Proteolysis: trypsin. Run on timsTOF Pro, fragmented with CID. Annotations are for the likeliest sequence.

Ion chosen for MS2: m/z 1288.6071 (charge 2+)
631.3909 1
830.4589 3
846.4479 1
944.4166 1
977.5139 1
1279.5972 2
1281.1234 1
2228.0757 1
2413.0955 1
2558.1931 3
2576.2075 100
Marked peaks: none made
Rank 1: unassigned
Precursor neutral mass: 2575.200 Da